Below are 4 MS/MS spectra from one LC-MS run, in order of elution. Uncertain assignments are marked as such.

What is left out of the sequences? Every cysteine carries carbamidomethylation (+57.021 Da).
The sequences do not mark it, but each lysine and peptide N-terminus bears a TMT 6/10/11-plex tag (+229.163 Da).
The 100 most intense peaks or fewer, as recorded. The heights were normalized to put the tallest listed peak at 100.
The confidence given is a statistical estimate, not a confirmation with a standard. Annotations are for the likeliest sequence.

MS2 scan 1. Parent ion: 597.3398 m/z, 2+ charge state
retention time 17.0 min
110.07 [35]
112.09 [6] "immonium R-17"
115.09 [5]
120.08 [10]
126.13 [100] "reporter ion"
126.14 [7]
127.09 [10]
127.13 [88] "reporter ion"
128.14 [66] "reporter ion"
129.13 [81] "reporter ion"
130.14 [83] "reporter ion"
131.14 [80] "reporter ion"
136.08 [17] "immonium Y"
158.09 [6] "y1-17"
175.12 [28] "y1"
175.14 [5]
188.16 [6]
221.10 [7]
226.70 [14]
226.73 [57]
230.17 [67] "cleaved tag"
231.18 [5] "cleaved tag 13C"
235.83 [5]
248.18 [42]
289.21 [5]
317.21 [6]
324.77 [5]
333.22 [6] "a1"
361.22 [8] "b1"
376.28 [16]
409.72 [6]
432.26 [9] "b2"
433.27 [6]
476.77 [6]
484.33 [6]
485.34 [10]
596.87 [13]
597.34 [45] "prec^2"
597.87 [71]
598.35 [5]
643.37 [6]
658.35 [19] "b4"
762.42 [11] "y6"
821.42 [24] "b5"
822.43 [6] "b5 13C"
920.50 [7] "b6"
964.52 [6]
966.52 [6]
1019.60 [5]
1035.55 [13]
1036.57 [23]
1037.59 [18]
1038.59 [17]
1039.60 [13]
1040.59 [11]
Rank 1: MAPEYVVR (probable)
Precursor error: +14.5 ppm; Residues the ladder does not order: P3-E4

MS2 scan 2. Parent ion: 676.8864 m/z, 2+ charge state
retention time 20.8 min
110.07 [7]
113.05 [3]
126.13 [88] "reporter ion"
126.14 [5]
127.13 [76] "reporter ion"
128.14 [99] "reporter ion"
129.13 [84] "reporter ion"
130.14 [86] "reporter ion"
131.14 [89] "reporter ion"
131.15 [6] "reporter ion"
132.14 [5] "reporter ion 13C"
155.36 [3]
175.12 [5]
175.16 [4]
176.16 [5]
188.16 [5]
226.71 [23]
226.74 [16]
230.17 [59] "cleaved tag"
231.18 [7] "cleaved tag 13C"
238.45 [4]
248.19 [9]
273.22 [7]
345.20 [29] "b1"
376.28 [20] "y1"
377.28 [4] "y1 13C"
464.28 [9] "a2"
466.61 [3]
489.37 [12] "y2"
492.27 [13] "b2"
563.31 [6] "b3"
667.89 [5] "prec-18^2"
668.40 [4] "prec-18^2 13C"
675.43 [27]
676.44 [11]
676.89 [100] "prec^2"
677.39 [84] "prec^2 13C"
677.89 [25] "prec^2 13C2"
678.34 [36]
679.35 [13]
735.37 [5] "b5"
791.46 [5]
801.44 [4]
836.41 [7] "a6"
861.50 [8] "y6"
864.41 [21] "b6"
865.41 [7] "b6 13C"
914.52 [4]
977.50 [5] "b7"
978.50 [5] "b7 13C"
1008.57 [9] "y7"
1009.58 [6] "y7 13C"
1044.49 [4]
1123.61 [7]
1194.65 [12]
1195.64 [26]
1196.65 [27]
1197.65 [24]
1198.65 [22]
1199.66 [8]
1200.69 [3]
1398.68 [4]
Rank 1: DFADGELK (probable)
Precursor error: +14.3 ppm; Residues the ladder does not order: D4-G5

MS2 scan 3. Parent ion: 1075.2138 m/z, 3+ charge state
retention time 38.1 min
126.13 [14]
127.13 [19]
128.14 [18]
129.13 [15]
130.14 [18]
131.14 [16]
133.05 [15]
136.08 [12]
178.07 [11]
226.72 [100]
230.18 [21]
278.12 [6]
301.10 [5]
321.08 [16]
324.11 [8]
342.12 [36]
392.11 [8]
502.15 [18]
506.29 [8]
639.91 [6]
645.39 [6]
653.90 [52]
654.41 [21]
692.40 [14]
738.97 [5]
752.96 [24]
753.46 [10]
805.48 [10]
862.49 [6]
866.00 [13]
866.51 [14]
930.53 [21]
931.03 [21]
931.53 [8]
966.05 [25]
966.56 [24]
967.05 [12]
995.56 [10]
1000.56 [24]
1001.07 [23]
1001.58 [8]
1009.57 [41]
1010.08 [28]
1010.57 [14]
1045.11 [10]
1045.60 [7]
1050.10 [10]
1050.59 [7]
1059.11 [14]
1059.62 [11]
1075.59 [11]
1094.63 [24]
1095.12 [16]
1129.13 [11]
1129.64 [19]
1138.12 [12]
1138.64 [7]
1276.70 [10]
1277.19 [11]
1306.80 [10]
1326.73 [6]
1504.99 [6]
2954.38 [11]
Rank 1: not identified

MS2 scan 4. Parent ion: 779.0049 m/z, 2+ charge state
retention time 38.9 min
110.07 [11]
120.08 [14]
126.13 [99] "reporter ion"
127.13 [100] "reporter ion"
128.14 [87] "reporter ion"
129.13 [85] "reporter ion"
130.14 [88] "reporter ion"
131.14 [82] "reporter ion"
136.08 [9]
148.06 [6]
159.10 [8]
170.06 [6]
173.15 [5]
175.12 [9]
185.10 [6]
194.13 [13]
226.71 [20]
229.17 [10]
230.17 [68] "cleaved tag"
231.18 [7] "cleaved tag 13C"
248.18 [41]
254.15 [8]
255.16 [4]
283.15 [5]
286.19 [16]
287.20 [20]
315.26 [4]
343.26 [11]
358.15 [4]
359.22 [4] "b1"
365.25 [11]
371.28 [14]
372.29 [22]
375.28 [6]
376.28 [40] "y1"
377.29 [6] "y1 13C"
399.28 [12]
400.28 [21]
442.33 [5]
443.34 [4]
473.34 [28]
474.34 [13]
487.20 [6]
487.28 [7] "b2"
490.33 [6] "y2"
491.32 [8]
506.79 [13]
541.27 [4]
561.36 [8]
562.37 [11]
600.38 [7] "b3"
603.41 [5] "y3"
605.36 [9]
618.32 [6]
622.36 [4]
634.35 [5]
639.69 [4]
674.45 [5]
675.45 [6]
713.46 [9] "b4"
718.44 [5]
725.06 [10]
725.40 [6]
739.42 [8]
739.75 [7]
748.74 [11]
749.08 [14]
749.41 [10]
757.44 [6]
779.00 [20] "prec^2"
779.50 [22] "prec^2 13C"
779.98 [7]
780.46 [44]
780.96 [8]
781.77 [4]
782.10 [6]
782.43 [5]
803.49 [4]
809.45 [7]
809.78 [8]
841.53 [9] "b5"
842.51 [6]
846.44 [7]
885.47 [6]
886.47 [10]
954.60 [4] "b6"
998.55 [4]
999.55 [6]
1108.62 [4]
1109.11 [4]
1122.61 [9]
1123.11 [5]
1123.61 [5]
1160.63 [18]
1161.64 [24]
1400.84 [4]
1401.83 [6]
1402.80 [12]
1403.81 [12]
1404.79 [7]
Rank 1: EQLLQILNK (probable)
Precursor error: +16.0 ppm; Residues the ladder does not order: none

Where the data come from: The sample was prepared from Arabidopsis thaliana. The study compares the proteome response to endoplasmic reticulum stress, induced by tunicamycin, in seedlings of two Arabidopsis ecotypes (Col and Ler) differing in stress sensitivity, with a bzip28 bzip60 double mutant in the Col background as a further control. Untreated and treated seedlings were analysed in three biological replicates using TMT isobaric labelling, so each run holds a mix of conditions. Recorded for this sample: material: whole seedlings. The protease used was trypsin. These are HCD spectra acquired on Q Exactive.